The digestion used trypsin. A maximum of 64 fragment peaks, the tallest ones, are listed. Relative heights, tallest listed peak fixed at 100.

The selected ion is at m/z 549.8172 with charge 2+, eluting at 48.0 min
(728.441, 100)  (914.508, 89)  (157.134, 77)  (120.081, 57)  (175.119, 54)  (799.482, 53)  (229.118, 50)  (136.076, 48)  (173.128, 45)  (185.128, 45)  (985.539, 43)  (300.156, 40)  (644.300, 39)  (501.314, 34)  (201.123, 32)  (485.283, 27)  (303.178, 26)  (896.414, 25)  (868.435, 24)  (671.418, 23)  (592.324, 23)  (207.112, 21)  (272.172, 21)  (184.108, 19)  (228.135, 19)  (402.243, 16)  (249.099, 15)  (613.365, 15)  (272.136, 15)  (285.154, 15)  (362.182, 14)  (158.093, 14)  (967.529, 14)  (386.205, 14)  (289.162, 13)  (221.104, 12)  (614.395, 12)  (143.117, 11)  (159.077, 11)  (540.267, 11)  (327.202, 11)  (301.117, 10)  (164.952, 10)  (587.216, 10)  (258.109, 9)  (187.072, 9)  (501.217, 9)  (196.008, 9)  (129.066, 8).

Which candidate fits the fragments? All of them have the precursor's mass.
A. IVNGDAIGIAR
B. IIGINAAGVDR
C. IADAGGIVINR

IADAGGIVINR, choice C. The matched b and y ions number 3 for A, 2 for B and 12 for C.

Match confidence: high, 99%
What each peak is: 129.066 internal AG, 157.134 a2, 158.093 y1-NH3, 159.077 internal AD-CO, 175.119 y1, 185.128 b2, 187.072 internal AD, 228.135 internal IN, 258.109 internal ADA, 272.136 y2-NH3, 289.162 y2, 300.156 b3, 327.202 internal VIN, 402.243 y3, 501.314 y4, 614.395 y5, 671.418 y6, 728.441 y7, 799.482 y8, 914.508 y9, 967.529 y10-H2O, 985.539 y10